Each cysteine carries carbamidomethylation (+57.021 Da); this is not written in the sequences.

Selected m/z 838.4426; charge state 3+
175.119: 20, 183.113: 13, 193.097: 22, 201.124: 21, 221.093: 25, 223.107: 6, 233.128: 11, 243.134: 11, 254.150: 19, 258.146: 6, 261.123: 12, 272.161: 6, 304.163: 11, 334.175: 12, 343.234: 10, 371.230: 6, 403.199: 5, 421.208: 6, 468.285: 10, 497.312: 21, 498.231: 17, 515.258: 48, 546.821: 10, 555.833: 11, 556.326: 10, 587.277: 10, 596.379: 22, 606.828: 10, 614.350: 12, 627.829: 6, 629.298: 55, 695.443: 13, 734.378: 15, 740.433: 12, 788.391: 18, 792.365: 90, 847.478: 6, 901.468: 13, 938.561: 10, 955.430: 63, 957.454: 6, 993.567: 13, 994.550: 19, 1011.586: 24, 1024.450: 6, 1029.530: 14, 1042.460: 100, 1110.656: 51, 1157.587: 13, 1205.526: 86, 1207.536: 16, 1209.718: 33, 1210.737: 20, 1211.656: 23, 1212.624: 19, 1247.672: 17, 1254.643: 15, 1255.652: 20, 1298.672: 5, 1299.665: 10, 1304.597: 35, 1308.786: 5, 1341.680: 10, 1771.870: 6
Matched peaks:
175.119,y1 +R
304.163,y2 +E
515.258,y4 +PN
629.298,y5 +N
792.365,y6 +Y
955.430,y7 +Y
1042.460,y8 +S
1205.526,y9 +Y
1304.597,y10 +V
1771.870,y15
201.124,b2 +IS
272.161,b3 +A
371.230,b4 +V
614.350,b7 +SGV
1011.586,b11
1110.656,b12 +V
555.833,b12++
1209.718,b13 +V
1308.786,b14 +V
498.231,y4-NH3
1024.450,y8-H2O
183.113,b2-H2O
254.150,b3-H2O
993.567,b11-H2O
994.550,b11-NH3
546.821,b12-H2O++
343.234,a4
258.146,internal-SAV
468.285,internal-PATVV
Peptide candidates:
1. ISAVSGVKPATVVVYSYYNPNER - 99%
PTMs: none; Calculated mass: 2512.2962 Da; Mass error: +3.9 ppm; Intensity explained: 63%; Neutral mass: 2512.306 Da

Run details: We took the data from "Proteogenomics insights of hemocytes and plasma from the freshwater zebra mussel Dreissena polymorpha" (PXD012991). The sample analysed here came from Dreissena polymorpha. Cleavage enzyme: trypsin. Acquisition instrument: Q Exactive.